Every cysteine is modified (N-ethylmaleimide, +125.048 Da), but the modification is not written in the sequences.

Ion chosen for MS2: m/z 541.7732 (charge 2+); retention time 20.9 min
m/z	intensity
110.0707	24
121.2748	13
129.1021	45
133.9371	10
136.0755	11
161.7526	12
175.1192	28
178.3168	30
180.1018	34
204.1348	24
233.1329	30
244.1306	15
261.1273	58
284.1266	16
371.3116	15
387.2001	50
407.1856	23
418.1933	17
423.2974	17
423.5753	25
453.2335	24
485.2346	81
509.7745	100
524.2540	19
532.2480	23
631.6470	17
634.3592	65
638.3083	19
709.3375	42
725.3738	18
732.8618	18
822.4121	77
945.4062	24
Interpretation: IM[Oxidation]LANHPDR
Match confidence: 99%
Other candidates: -
PTMs: oxidation on M2; Elemental formula: C45H75N15O14S; Calculated monoisotopic mass: 1081.5339 Da; Precursor mass error: -1.9 ppm; Matched intensity: 54%; Order not fixed by the main ion series: P7-D8
Peak labels: 110.0707: H immonium | 175.1192: y1 | 233.1329: a2 | 261.1273: b2 | 387.2001: y3 | 453.2335: y8-CH4SO^2+ | 485.2346: y8^2+ | 509.7745: parent-CH4SO^2+ | 524.2540: y4 | 638.3083: y5 | 709.3375: y6 | 822.4121: y7

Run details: The study covers Yarrowia lipolytica and Rhodotorula toruloides. The sample: strain: IFO0880; material: cells; method: label-free data-dependent acquisition, Orbitrap Fusion Lumos. The protease used was trypsin. Dissociation method: HCD.